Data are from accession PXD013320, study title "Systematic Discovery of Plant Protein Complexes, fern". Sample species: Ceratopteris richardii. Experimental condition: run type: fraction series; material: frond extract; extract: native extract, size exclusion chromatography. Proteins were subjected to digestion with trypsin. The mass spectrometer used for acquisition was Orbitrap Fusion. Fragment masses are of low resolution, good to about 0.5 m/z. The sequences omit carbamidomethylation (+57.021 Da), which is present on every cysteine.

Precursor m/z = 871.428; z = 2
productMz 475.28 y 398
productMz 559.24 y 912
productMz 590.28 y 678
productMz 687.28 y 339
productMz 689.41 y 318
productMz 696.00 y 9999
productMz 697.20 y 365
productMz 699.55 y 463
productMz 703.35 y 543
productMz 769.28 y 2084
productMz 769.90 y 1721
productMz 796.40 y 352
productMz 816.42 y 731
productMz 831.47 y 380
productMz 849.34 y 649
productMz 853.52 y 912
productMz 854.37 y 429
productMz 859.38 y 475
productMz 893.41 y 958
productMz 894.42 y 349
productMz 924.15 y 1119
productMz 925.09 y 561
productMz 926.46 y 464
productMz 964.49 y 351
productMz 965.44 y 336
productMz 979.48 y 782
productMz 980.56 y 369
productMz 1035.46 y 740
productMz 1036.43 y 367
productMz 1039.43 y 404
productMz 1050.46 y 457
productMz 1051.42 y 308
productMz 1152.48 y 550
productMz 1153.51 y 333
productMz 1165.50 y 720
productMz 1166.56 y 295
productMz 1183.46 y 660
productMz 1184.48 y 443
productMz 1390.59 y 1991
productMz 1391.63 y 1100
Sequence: GFFPQDAYLLDNVDK (prob. 99%)
Modifications: none
Cleavages seen: 9 of 14
Protein match: Proline iminopeptidase (KP509_26G033100, A0A8T2RM36)
Position in protein: 309-323
Organism: Ceratopteris richardii
Neutral mass: 1740.841 Da
Order not shown by the fragments: G1-F2, P4-Q5, N12-K15
Peak annotations: 475.28 y4 | 559.24 b5-H2O | 590.28 y5 | 696.00 y12^2 | 703.35 y6 | 769.28 y13^2 | 816.42 y7 | 926.46 b8 | 979.48 y8 | 980.56 y8 isotope | 1039.43 b9 | 1050.46 y9 | 1051.42 y9 isotope | 1152.48 b10 | 1153.51 b10 isotope | 1165.50 y10 | 1166.56 y10 isotope | 1390.59 y12 | 1391.63 y12 isotope